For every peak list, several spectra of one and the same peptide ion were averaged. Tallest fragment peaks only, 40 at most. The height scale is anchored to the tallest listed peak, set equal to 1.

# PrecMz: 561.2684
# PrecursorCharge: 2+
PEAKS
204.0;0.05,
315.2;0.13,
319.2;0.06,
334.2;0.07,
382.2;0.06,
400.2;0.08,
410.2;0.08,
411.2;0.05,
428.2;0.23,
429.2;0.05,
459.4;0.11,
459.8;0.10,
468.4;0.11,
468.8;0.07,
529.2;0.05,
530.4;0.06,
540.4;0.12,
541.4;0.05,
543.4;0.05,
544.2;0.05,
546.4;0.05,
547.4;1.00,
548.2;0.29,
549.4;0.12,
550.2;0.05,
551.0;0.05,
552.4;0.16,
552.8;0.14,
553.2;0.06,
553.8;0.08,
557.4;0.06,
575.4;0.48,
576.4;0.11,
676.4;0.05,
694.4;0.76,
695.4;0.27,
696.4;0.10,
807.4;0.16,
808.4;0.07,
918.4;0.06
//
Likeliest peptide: ADQLFPMDGK
Conf.: 99%
Modifications: none; Intensity explained: 73%; Backbone bonds with an ion: 6 of 9
Matched peaks:
- y2, 204.0
- b3, 315.2
- y3, 319.2
- a4, 400.2
- b4-H2O, 410.2
- b4, 428.2
- b4 iso1, 429.2
- y8-H2O^2+, 459.4
- y8^2+, 468.4
- y5-H2O, 529.2
- y5-NH3, 530.4
- y5, 547.4
- parent-H2O^2+, 552.4
- b5-H2O, 557.4
- b5, 575.4
- b5 iso1, 576.4
- y6-H2O, 676.4
- y6, 694.4
- y6 iso1, 695.4
- y7, 807.4
- y7 iso1, 808.4
- b8, 918.4

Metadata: The specimen is from Danio rerio. The spectra were recorded with CID fragmentation. Low-resolution MS/MS; allow 0.5 m/z on fragment masses.